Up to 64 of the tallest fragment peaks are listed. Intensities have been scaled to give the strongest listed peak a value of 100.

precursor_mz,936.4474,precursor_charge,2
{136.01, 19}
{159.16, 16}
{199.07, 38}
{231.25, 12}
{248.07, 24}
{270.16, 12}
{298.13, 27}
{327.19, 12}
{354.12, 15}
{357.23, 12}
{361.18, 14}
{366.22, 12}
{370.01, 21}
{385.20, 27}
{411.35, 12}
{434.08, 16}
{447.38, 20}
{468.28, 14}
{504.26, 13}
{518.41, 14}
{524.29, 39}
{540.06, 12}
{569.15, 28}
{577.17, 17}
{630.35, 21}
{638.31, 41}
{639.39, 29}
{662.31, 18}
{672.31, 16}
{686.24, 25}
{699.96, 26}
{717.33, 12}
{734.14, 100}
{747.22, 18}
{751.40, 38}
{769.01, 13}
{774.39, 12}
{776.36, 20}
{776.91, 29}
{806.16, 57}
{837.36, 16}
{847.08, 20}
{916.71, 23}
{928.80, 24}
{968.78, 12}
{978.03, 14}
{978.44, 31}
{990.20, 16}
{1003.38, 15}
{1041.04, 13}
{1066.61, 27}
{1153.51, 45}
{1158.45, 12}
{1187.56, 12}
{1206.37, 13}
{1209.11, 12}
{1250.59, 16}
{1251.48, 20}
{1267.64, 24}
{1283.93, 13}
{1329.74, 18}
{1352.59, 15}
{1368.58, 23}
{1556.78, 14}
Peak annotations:
m/z 248.07: y2
m/z 361.18: y3
m/z 524.29: y4
m/z 638.31: y5
m/z 751.40: y6
m/z 1066.61: y9
m/z 1153.51: y10
m/z 1267.64: y11
m/z 1368.58: y12
m/z 1556.78: y14
m/z 504.26: b5
m/z 806.16: b8
m/z 1250.59: y11-NH3
m/z 199.07: b2-H2O
m/z 298.13: b3-H2O
m/z 385.20: b4-H2O
m/z 577.17: a6 or y10^2
m/z 136.01: imm(Y)
Leading candidate: ESVSTTNSEGELNYLTK (near certain)
Modified residues: none; Share of listed intensity explained: 37%; Backbone bonds with an ion: 10 of 16; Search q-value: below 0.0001; From protein: Extracellular solute-binding protein, family 5 (Tery_4719, Q10VP2)

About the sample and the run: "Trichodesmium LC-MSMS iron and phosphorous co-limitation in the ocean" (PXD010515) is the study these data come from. The material is from Trichodesmium erythraeum IMS101. Trichodesmium erythraeum IMS101 was grown under replete, iron-limited, phosphorus-limited and Fe/P co-limited conditions. Cell lines had been selected under 380 or 750 ppm CO2 for about 7 years. The study compares label-free proteomes across nutrient and CO2 treatments with three biological replicates each. Sample details: strain: IMS101. Peptides were produced with trypsin as the protease. Instrument of acquisition: Orbitrap Fusion. MS2 resolution: low (0.5 m/z tolerance).